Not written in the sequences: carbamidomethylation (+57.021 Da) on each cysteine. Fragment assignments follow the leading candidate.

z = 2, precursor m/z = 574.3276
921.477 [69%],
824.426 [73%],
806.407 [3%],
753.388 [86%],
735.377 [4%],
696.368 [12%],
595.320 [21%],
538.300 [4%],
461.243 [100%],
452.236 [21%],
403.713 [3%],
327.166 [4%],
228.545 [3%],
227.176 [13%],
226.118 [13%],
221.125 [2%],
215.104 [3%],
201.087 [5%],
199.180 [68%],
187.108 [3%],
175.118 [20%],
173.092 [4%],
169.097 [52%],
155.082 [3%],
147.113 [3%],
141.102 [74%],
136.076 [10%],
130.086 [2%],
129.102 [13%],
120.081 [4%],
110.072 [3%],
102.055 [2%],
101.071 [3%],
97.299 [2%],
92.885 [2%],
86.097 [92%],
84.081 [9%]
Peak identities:
y9++ 461.243
L/I immonium 86.097
y7 753.388
int PA-CO 141.102
y8 824.426
y9 921.477
a2 199.180
int PA 169.097
y5 595.320
y9-H2O++ 452.236
y1 175.118
b2 227.176
int PAG 226.118
y6 696.368
Y immonium 136.076
y7-H2O 735.377
int PAGT 327.166
y4 538.300
y8-H2O 806.407
y8-H2O++ 403.713
Possible peptides: {"LIPAGTGSYLR": "99%"}
Modifications: none
Monoisotopic mass: 1146.6397 Da
Explained intensity: 92%
Bonds covered: 7 of 10
Protein match: DNA-directed RNA polymerase subunit beta' (rpoC, Q9AAU1)
Position in protein: 1352-1362
Precursor neutral mass: 1146.641 Da

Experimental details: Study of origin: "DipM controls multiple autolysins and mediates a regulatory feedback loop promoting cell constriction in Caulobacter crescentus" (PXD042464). Derived from Caulobacter vibrioides. Digestion: trypsin. MS/MS on Q Exactive Plus, fragmentation by HCD.